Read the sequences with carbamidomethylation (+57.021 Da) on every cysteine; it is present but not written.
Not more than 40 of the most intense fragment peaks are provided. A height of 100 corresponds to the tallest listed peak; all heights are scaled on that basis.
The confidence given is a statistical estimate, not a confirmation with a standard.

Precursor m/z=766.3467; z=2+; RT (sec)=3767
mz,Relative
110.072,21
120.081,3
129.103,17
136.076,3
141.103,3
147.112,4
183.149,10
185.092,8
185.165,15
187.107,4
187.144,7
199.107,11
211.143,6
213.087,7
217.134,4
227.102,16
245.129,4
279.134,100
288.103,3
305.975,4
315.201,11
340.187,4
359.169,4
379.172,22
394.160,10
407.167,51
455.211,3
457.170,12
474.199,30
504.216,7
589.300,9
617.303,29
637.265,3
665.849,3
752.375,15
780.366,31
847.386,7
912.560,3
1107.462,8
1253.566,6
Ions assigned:
* 279.134 = y2
* 394.160 = y3
* 213.087 = b2
* 407.167 = b4
* 504.216 = b5
* 617.303 = b6
* 780.366 = b7
* 1253.566 = b11
* 637.265 = y5-H2O
* 185.092 = a2
* 379.172 = a4
* 752.375 = a7
* 183.149 = internal PL-CO
* 211.143 = internal PL
* 217.134 = internal PF-CO
* 245.129 = internal PF
* 359.169 = internal PFN
* 474.199 = internal PFND
* 110.072 = imm. H
* 120.081 = imm. F
* 136.076 = imm. Y
Putative peptide: [Delta:H(2)C(2)]-DAGHPLYPFNDPY
Confidence in the match: strong, 90%
Other candidates: none
Mods: an acetaldehyde adduct on the N-terminus
Calculated monoisotopic mass: 1530.6779 Da
Matched intensity: 72%
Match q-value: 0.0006
Source protein: Aldo-keto reductase family 1 member A1 (AKR1A1, P14550)
Measured neutral mass: 1530.679 Da

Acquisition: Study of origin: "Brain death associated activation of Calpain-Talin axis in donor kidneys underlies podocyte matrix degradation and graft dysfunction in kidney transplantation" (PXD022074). The sample is from Homo sapiens. The sample: run type: fraction series; material: kidney cortex biopsy, pooled; fraction: gel slice 16. Protein cleavage by trypsin. Instrument for these spectra: Q Exactive HF.